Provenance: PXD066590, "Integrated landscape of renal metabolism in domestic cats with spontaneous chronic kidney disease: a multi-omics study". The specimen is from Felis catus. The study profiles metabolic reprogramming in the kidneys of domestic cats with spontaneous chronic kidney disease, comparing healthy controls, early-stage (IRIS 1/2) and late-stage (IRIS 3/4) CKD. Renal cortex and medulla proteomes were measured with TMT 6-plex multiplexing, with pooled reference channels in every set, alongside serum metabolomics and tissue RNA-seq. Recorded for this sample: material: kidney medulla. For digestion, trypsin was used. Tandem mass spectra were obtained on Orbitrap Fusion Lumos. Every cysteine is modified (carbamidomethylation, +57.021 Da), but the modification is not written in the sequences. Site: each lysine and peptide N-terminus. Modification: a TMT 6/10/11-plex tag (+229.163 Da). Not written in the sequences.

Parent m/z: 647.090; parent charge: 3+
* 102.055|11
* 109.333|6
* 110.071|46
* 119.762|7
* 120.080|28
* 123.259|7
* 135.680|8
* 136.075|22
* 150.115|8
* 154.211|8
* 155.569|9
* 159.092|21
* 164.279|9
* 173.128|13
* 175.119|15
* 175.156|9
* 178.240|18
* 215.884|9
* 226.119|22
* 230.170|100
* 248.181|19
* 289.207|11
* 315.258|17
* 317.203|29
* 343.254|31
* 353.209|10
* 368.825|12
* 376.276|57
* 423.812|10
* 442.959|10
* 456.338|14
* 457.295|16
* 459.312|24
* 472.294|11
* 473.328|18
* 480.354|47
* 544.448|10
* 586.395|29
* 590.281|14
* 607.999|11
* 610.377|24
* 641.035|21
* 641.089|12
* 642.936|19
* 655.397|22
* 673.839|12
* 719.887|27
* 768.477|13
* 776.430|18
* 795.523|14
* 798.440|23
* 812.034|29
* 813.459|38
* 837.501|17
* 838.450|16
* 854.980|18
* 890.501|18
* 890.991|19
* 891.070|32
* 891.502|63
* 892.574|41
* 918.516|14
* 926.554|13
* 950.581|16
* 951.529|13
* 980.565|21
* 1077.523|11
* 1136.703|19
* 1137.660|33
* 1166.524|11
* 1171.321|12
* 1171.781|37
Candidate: SPQILPDILKK (prob. 99%)
Formula: C82[13C]12H162N17[15N]3O22; Theoretical neutral mass: 1938.2486 Da; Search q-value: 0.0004; Protein: Cystathionine beta-synthase (CBS, A0ABI7ZK01); Neutral mass: 1938.248 Da
Fragment ions: 230.170 (tag ion); 289.207 (a1); 317.203 (b1); 376.276 (y1); 423.812 (y3^2); 480.354 (y4^2); 586.395 (y6^2); 641.089 (prec-18^3); 642.936 (y7^2); 655.397 (b4); 768.477 (b5); 812.034 (y10^2); 980.565 (b7); 1171.781 (y6)